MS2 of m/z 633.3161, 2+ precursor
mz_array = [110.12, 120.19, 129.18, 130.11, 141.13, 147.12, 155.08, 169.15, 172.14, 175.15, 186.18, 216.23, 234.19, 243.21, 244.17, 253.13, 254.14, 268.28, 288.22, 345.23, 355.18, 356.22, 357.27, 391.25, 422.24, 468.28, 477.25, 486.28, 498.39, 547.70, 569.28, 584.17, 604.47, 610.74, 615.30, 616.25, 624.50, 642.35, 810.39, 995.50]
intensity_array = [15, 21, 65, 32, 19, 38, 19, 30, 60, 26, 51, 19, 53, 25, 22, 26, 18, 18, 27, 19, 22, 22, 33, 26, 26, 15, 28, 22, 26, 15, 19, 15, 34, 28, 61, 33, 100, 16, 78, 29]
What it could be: {"GNVK[Carbamidomethyl]WFNESK": 0.90}
Modifications: carbamidomethylation on K4
Chemical formula: C57H84N16O17
Precursor mass error: -1.9 ppm
Bond coverage: 7 of 9
Neutral mass: 1264.618 Da
Labelled peaks:
m/z 120.19: imm(F)
m/z 129.18: y(1)-H2O
m/z 147.12: y(1)
m/z 155.08: b(2)-NH3
m/z 172.14: b(2)
m/z 216.23: y(2)-H2O
m/z 234.19: y(2)
m/z 243.21: a(3)
m/z 253.13: b(3)-H2O
m/z 345.23: y(3)-H2O
m/z 477.25: y(4)
m/z 498.39: y(7)^2
m/z 547.70: y(8)^2
m/z 624.50: precursor-H2O^2
m/z 642.35: b(5)
m/z 810.39: y(6)
m/z 995.50: y(7)

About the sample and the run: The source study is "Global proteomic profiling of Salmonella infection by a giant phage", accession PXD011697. Recorded for this sample: organism: Salmonella enterica serovar Typhimurium; material: cells; medium: M9CA medium with glucose. Proteins were proteolysed with trypsin. Analysis was carried out on Orbitrap Fusion Lumos. Fragments were measured at unit resolution, so match them within 0.5 m/z.